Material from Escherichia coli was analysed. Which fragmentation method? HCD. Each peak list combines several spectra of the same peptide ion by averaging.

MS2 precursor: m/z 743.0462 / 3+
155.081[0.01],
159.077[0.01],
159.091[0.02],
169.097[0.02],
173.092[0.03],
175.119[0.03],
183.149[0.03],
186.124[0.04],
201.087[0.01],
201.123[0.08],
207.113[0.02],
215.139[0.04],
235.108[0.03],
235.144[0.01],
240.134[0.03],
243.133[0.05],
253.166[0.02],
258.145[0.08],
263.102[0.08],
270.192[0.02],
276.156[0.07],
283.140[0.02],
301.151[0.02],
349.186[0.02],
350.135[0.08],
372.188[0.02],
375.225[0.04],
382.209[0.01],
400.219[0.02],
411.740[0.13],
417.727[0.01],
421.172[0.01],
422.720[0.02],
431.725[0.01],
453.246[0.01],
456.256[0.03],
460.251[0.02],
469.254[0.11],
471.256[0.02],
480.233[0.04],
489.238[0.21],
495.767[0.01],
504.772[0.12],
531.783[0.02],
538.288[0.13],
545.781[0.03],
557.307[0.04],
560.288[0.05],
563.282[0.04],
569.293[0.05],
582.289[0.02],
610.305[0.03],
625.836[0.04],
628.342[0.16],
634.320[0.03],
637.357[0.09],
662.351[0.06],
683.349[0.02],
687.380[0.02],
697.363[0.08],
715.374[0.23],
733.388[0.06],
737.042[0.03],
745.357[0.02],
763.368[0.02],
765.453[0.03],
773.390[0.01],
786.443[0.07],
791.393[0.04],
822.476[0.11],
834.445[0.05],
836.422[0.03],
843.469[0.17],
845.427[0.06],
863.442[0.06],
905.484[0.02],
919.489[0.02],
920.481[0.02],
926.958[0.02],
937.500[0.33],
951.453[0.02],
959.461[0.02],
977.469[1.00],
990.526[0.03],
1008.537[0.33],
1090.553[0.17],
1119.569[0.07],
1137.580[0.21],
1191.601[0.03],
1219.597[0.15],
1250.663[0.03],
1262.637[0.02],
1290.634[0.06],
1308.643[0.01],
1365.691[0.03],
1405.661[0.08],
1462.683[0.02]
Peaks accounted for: 276.156: y2; 375.225: y3; 538.288: y4; 637.357: y5; 765.453: y6; 822.476: y7; 411.740: y7^2+; 937.500: y8; 469.254: y8^2+; 1008.537: y9; 504.772: y9^2+; 1137.580: y10; 569.293: y10^2+; 1250.663: y11; 625.836: y11^2+; 1365.691: y12; 683.349: y12^2+; 634.320: y17^3+; 270.192: b2; 456.256: b4; 557.307: b5; 628.342: b6; 715.374: b7; 431.725: b8^2+; 977.469: b9; 489.238: b9^2+; 1090.553: b10; 545.781: b10^2+; 1219.597: b11; 610.305: b11^2+; 1290.634: b12; 1405.661: b13; 1462.683: b14; 845.427: b16^2+; 926.958: b17^2+; 258.145: y2-H2O; 919.489: y8-H2O; 920.481: y8-NH3; 460.251: y8-H2O^2+; 990.526: y9-H2O; 495.767: y9-H2O^2+; 1119.569: y10-H2O; 560.288: y10-H2O^2+; 791.393: y14-H2O^2+; 253.166: b2-NH3; 697.363: b7-H2O; 349.186: b7-H2O^2+; 422.720: b8-H2O^2+; 959.461: b9-H2O; 480.233: b9-H2O^2+; 836.422: b16-H2O^2+; 687.380: a7; 1191.601: a11; 1262.637: a12; 737.042: precursor-H2O^3+; 155.081: TA-H2O internal; 159.077: AS internal; 173.092: TA internal; 186.124: GK internal; 201.087: EA internal; 207.113: SF-CO internal; 215.139: IE-CO internal; 235.108: SF internal; 243.133: IE internal; 263.102: FD internal; 301.151: N(deam)GK internal; 350.135: SFD internal; 372.188: AN(deam)GK internal; 400.219: N(deam)GKV internal; 421.172: ASFD internal
Suggested sequence: LRGETASFDIEAN(deam)GKVYVEK (99%)
Monoisotopic mass: 2226.1168 Da
Bonds covered: 17 of 19
Protein's organism: Escherichia coli
Residues whose order the peaks leave open: L1-R2, E19-K20